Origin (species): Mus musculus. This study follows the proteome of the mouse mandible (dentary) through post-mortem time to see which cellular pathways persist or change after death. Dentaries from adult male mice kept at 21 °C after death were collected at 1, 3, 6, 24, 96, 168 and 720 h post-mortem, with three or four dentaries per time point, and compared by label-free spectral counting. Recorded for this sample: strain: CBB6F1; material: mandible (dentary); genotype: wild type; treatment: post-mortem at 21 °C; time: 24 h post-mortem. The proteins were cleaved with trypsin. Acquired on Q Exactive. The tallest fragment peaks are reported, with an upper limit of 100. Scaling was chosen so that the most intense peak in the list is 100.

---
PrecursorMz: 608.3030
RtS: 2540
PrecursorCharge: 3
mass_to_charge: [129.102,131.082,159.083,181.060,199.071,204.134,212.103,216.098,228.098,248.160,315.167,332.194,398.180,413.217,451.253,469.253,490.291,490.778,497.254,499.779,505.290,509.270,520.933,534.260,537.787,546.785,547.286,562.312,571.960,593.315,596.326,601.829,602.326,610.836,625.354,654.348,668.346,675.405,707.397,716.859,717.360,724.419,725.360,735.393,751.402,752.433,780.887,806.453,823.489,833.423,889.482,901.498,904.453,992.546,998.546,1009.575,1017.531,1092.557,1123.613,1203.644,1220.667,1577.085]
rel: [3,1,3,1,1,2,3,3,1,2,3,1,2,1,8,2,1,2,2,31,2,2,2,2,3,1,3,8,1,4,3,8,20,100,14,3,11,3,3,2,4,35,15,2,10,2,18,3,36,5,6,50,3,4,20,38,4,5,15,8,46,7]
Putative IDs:
1) GTSQNDPNWVVRHQGK (0.99)
Modified residues: none; Molecular formula: C77H119N27O25; Calculated mass: 1821.8870 Da; Precursor error: +0.1 ppm; Matched intensity: 64%; Bonds covered: 10 of 15; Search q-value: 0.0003; Source protein: Thrombospondin-1 (Thbs1, P35441); Species: Mus musculus; Order not shown by the fragments: G1-N5, G15-K16
Peak annotations: 610.836 is y10++, 1220.667 is y10, 1009.575 is y8, 823.489 is y7, 724.419 is y6, 602.326 is y10-NH3++, 780.887 is y13-NH3++, 1123.613 is y9, 625.354 is y5, 668.346 is y11++, 562.312 is y9++, 1203.644 is y10-NH3, 992.546 is y8-NH3, 129.102 is y1-H2O, 806.453 is y7-NH3, 212.103 is int(PN), 216.098 is int(SQ), 707.397 is y6-NH3, 315.167 is y3-NH3, 716.859 is y12-NH3++, 505.290 is y8++, 469.253 is y4, 398.180 is int(PNW), 497.254 is int(PNWV), 204.134 is y2, 332.194 is y3, 228.098 is b3-H2O, 131.082 is a2